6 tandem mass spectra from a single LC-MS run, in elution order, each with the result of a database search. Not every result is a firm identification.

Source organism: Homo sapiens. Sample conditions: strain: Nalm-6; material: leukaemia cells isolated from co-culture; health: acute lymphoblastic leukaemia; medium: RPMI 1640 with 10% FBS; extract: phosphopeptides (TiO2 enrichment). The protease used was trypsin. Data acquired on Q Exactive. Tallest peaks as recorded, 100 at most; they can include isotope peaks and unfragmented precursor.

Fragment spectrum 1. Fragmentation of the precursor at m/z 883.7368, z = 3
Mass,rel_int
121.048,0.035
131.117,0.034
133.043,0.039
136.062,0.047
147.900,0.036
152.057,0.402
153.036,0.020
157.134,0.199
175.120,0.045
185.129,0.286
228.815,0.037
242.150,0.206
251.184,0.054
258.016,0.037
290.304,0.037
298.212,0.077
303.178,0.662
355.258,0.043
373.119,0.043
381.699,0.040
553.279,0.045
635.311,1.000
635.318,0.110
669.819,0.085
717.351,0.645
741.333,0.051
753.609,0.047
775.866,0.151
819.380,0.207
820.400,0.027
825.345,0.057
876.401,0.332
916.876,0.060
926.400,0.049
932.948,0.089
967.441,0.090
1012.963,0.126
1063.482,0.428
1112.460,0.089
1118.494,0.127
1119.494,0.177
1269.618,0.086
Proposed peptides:
- ALIQTC[Carbamidomethyl]LNSPDS[Phospho]PPRSDPTTDQR, probability 99%
Backbone bonds with an ion: 7 of 22
Protein: Serum response factor (SRF, P11831)
Position in protein: 213-235
Peak assignments: y1 at 175.120; y2 at 303.178; y6 at 717.351; y11 at 1269.618; y11^2+ at 635.311; y19^2+ at 1112.460; b2 at 185.129; b3 at 298.212; y12-H3PO4^2+ at 669.819; y14-H3PO4^2+ at 775.866; y15-H3PO4^2+ at 819.380; y16-H3PO4^2+ at 876.401; y16-NH3^2+ at 916.876; y17-H3PO4^2+ at 932.948; y18-H3PO4^2+ at 1012.963; y19-H3PO4^2+ at 1063.482; a2 at 157.134; IQ internal at 242.150; C(cam) immonium at 133.043

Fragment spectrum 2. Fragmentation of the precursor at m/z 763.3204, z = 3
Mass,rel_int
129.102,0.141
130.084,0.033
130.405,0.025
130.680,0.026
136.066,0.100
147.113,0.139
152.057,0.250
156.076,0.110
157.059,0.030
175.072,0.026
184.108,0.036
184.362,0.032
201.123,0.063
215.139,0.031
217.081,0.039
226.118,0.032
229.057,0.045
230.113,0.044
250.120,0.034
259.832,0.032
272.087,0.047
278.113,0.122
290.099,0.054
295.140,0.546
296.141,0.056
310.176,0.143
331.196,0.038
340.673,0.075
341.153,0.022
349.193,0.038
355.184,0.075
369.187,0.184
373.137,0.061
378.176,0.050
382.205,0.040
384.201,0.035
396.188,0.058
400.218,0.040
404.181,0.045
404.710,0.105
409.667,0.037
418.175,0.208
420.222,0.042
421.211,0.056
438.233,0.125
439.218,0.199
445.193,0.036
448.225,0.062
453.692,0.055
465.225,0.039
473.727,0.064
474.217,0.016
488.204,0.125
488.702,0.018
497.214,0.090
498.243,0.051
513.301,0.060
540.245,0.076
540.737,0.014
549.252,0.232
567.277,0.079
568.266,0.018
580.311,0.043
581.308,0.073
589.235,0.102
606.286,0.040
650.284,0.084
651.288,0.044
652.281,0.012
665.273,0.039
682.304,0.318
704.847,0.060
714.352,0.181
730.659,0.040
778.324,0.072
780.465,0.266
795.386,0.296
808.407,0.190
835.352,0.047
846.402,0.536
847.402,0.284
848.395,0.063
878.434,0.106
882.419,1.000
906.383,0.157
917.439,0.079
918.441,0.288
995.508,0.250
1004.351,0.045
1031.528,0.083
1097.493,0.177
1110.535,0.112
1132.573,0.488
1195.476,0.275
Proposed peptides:
- RTGS[Phospho]NIS[Phospho]GASSDISLDEQYK, probability 75%
- RT[Phospho]GSNIS[Phospho]GASSDISLDEQYK, probability 25%
Protein: Oxysterol-binding protein 1 (OSBP, P22059)
Position in protein: 376-395
Peak assignments under the best match: y1 at 147.113; y2 at 310.176; y3 at 438.233; y4 at 567.277; y5 at 682.304; y6 at 795.386; y7 at 882.419; y8 at 995.508; y9 at 1110.535; b9 at 1004.351; y1-H2O at 129.102; y1-NH3 at 130.084; y3-H2O at 420.222; y3-NH3 at 421.211; y5-NH3 at 665.273; b4-H3PO4 at 384.201; b5-H3PO4 at 498.243; b5-NH3^2+ at 290.099; b7-H3PO4 at 778.324; b8-H3PO4 at 835.352; b8-H3PO4^2+ at 418.175; b9-H3PO4 at 906.383; b9-H3PO4^2+ at 453.692; b10-H3PO4^2+ at 497.214; b12-H3PO4 at 1195.476; p-H3PO4^3+ at 730.659; DEQ internal at 373.137; SLDE internal at 445.193

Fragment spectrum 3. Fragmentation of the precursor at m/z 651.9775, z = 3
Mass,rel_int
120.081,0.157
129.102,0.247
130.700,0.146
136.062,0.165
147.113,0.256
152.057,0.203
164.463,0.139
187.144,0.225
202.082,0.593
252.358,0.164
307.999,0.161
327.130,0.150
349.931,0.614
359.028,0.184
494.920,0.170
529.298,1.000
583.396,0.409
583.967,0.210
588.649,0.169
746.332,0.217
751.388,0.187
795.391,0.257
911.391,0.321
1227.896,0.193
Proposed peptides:
- SNSLSEQLAINTS[Phospho]PDAVK, probability 80%
- SNSLSEQLAINT[Phospho]SPDAVK, probability 10%
Protein: FK506-binding protein 15 (FKBP15, Q5T1M5)
Position in protein: 344-361
Peak assignments under the best match: y1 at 147.113; y5 at 529.298; y8 at 911.391; b2 at 202.082; b7 at 746.332; y1-H2O at 129.102

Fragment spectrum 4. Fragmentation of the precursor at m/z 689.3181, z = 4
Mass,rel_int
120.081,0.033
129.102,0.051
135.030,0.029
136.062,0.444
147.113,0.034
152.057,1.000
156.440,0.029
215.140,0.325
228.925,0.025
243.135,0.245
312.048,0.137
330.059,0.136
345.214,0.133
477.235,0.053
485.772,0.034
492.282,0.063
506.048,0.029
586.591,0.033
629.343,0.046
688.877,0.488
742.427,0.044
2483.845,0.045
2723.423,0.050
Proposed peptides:
- LEITS[Phospho]ENGEKSDDGTQDLLHFPTK, probability 30%
- LEITSENGEKS[Phospho]DDGTQDLLHFPTK, probability 30%
- LEIT[Phospho]SENGEKSDDGTQDLLHFPTK, probability 20%
- LEITSENGEKSDDGT[Phospho]QDLLHFPTK, probability 15%
Protein: PR domain zinc finger protein 10 (PRDM10, Q9NQV6)
Position in protein: 414-437
Peak assignments under the best match: y1 at 147.113; y3 at 345.214; y4 at 492.282; y5 at 629.343; y6 at 742.427; y8^2+ at 485.772; b2 at 243.135; y1-H2O at 129.102; a2 at 215.140; F immonium at 120.081

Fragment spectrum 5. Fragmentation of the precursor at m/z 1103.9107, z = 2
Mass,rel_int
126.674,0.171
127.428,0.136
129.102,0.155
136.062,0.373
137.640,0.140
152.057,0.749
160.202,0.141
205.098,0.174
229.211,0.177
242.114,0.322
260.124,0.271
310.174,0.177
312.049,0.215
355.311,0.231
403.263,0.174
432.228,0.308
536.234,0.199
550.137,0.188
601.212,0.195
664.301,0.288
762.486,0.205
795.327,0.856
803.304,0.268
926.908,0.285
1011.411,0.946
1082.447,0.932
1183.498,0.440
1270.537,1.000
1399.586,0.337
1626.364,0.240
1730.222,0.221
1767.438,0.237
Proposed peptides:
- SATLS[Phospho]S[Phospho]TESTASEMQEEMK, probability 70%
- SATLS[Phospho]ST[Phospho]ESTASEMQEEMK, probability 10%
- SAT[Phospho]LS[Phospho]STESTASEMQEEMK, probability 5%
Protein: A-kinase anchor protein 12 (AKAP12, Q02952)
Position in protein: 640-658
Peak assignments under the best match: y4 at 536.234; y5 at 664.301; y6 at 795.327; y8 at 1011.411; y9 at 1082.447; y10 at 1183.498; y11 at 1270.537; y12 at 1399.586; b3 at 260.124; y1-H2O at 129.102; b3-H2O at 242.114

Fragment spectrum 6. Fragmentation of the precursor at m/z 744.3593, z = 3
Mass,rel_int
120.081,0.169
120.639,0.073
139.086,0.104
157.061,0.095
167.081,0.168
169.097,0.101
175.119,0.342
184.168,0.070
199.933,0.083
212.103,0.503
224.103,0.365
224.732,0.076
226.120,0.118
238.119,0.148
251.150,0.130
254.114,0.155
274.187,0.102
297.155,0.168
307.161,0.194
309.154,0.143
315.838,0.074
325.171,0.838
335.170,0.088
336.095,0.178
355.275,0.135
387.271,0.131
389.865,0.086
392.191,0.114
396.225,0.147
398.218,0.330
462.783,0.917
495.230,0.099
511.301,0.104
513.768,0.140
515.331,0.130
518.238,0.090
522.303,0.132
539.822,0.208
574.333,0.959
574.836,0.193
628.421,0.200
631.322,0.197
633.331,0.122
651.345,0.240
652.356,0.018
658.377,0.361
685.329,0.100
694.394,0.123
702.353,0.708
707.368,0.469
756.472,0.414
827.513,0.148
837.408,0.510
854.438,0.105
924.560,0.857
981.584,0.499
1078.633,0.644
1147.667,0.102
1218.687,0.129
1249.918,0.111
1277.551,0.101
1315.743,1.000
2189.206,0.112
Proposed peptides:
- SS[Phospho]PAPNLAPAS[Phospho]PGPAQLQLVR, probability 90%
- S[Phospho]SPAPNLAPAS[Phospho]PGPAQLQLVR, probability 10%
Backbone bonds with an ion: 11 of 20
Protein: KN motif and ankyrin repeat domain-containing protein 3 (KANK3, Q6NY19)
Position in protein: 167-187
Peak assignments under the best match: y1 at 175.119; y2 at 274.187; y3 at 387.271; y4 at 515.331; y5 at 628.421; y6 at 756.472; y7 at 827.513; y8 at 924.560; y8^2+ at 462.783; y9 at 981.584; y10 at 1078.633; y10^2+ at 539.822; y13^2+ at 707.368; y11-H3PO4 at 1147.667; y11-H3PO4^2+ at 574.333; y12-H3PO4 at 1218.687; y13-H3PO4 at 1315.743; y13-H3PO4^2+ at 658.377; b2-H3PO4 at 157.061; b3-H3PO4 at 254.114; PA internal at 169.097; PN internal at 212.103; GPA internal at 226.120; PAQ internal at 297.155; S[Phospho]PA internal at 336.095; APNL internal at 396.225; y11-H3PO4^2+ isotope at 574.836